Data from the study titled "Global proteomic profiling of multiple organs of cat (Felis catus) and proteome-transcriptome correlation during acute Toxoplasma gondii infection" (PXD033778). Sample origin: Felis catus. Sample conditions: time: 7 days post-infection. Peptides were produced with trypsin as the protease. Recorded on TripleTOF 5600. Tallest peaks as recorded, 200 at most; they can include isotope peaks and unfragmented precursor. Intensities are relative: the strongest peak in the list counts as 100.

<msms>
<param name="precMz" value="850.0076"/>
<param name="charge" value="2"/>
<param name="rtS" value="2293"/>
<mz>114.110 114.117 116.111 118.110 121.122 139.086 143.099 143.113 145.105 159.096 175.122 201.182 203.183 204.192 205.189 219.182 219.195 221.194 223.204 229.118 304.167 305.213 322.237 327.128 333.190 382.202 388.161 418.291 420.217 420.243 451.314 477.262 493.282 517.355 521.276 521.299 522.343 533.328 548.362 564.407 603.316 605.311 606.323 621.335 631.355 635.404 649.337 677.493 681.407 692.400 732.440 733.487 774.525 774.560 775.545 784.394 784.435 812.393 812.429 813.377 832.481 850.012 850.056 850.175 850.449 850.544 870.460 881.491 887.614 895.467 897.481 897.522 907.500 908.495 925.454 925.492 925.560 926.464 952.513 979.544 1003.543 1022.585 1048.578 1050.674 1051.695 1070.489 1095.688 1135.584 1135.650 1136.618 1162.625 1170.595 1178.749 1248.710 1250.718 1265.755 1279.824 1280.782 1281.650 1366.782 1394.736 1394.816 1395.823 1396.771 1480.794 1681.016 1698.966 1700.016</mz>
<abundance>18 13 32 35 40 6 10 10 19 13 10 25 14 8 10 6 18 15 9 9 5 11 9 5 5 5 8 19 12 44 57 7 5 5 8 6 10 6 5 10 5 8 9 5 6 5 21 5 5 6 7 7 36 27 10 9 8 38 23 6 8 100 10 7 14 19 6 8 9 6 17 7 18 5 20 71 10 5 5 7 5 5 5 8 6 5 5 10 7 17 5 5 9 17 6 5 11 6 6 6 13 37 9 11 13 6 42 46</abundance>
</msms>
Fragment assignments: 451.314 = y1 +K(itraq8), 564.407 = y2 +L, 677.493 = y3 +L, 774.525 = y4 +P, 887.614 = y5 +L, 1050.674 = y6 +Y, 1178.749 = y7 +Q, 420.243 = b1 +(itraq8)-D, 521.276 = b2 +T, 649.337 = b3 +Q, 812.393 = b4 +Y, 925.492 = b5 +L, 1135.650 = b7 +PL, 1248.710 = b8 +L, 907.500 = b5-18, 493.282 = a2, 850.012 = prec^2, 305.213 = whole tag, 114.110 = tag reporter, 114.117 = tag reporter, 116.111 = tag reporter, 118.110 = tag reporter, 121.122 = tag reporter
Call: (itraq8)-DTQYLPLLK(itraq8), 99%
Molecular formula: C65[13C]14H131N17[15N]2O21; Calculated monoisotopic mass: 1698.0177 Da; Mass error: -10.0 ppm; Cleavages seen: 8 of 8; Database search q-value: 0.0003; Precursor neutral mass: 1698.001 Da